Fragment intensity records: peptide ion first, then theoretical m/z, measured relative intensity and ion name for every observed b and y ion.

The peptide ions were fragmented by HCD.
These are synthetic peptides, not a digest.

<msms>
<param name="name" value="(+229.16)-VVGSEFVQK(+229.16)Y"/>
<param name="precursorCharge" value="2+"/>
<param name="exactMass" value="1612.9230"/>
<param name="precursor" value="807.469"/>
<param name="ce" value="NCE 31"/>
<masses>329.239 428.307 485.328 539.339 572.361 643.353 667.398 701.403 716.932 766.466 848.472 913.534 947.540 1042.577 1075.599 1129.609 1186.631 1285.699</masses>
<heights>100 58 17 36 15 2 61 49 68 26 51 33 44 13 26 17 74 95</heights>
<ion>"b1" "b2" "b3" "y2" "b4" "y9^2" "y3" "b5" "b9^2" "y4" "b6" "y5" "b7" "y6" "b8" "y7" "y8" "y9"</ion>
</msms>

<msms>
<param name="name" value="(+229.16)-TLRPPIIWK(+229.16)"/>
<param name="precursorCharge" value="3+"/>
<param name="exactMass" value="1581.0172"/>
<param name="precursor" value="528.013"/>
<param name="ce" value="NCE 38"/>
<masses>300.705 331.218 338.223 349.232 376.276 397.758 444.302 454.300 491.818 510.842 562.355 569.869 600.403 603.882 626.411 675.439 788.523 885.576 907.593 982.629 1020.677 1206.756</masses>
<heights>25 13 2 2 51 3 17 11 35 15 100 3 13 10 11 64 8 10 3 21 6 3</heights>
<ion>"b3^2" "b1" "y3^2" "b4^2" "y1" "b5^2" "b2" "b6^2" "y6^2" "b7^2" "y2" "y7^2" "b3" "b8^2" "y8^2" "y3" "y4" "y5" "b6" "y6" "b7" "b8"</ion>
</msms>

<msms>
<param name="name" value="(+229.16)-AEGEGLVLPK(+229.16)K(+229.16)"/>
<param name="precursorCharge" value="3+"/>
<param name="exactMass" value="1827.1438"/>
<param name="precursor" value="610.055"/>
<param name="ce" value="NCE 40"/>
<masses>301.207 376.276 415.797 430.250 472.339 487.271 521.873 578.415 606.926 616.314 671.447 673.335 699.958 726.945 733.534 764.479 786.419 830.586 885.488 943.670 998.572 1042.739 1212.844</masses>
<heights>28 44 64 28 34 12 8 5 10 25 3 78 10 6 10 8 95 100 70 30 42 10 4</heights>
<ion>"b1" "y1" "y3^2" "b2" "y4^2" "b3" "y5^2" "y6^2" "y7^2" "b4" "y8^2" "b5" "y9^2" "b10^2" "y2" "y10^2" "b6" "y3" "b7" "y4" "b8" "y5" "y7"</ion>
</msms>

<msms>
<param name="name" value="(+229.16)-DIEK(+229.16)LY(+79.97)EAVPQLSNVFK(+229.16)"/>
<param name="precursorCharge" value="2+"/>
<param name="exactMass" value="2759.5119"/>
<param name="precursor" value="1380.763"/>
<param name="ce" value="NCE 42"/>
<masses>345.197 376.276 458.281 523.344 587.324 622.413 736.456 750.891 800.425 823.488 936.572 944.582 1057.666 1161.683 1300.695 1331.788 1429.738 1500.775</masses>
<heights>81 100 23 89 43 30 22 22 21 32 24 73 41 75 16 10 25 24</heights>
<ion>"b1" "y1" "b2" "y2" "b3" "y3" "y4" "b8^2" "b9^2" "y5" "y6" "b4" "b5" "y8" "b6" "y10" "b7" "b8"</ion>
</msms>

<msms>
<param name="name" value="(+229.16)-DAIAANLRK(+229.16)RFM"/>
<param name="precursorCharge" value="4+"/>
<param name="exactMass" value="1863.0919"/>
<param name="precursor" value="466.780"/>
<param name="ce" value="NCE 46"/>
<masses>150.058 297.127 345.197 405.747 416.234 453.228 471.298 507.308 523.331 529.318 572.354 600.355 632.879 668.398 671.393 724.940 760.458 785.435</masses>
<heights>2 2 71 2 100 2 2 1 7 43 3 18 3 7 5 2 2 3</heights>
<ion>"y1" "y2" "b1" "y4^2" "b2" "y3" "b9^3" "y11^3" "b10^3" "b3" "b11^3" "b4" "y8^2" "y9^2" "b5" "y10^2" "y11^2" "b6"</ion>
</msms>

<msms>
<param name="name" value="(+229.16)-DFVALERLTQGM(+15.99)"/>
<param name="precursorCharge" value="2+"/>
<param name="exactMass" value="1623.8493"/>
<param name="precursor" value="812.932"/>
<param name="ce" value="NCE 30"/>
<masses>166.053 223.075 345.197 351.133 452.181 492.266 530.803 591.334 637.869 662.371 701.898 721.366 730.409 775.455 850.409 904.498 963.493 1034.530 1060.599 1280.667</masses>
<heights>14 23 100 9 10 43 26 59 14 51 47 18 49 31 8 32 11 32 6 16</heights>
<ion>"y1" "y2" "b1" "y3" "y4" "b2" "b7^2" "b3" "b9^2" "b4" "b10^2" "y6" "b11^2" "b5" "y7" "b6" "y8" "y9" "b7" "y11"</ion>
</msms>

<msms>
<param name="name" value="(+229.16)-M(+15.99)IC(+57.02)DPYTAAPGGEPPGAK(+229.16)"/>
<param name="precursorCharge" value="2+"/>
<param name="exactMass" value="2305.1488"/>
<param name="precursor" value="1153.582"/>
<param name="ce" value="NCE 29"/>
<masses>376.276 377.206 447.313 490.290 504.334 601.387 650.320 698.440 765.347 827.482 884.504 941.525 1025.463 1038.578 1109.615 1126.511 1180.652 1197.548 1268.585 1281.700 1422.660 1444.763 1541.816 1608.724 1656.843 1816.874 1929.958</masses>
<heights>12 5 3 4 4 10 3 100 36 3 3 4 4 62 15 5 7 9 23 6 1 1 30 9 2 2 1</heights>
<ion>"y1" "b1" "y2" "b2" "y3" "y4" "b3" "y5" "b4" "y6" "y7" "y8" "b6" "y9" "y10" "b7" "y11" "b8" "b9" "y12" "b11" "y13" "y14" "b13" "y15" "y16" "y17"</ion>
</msms>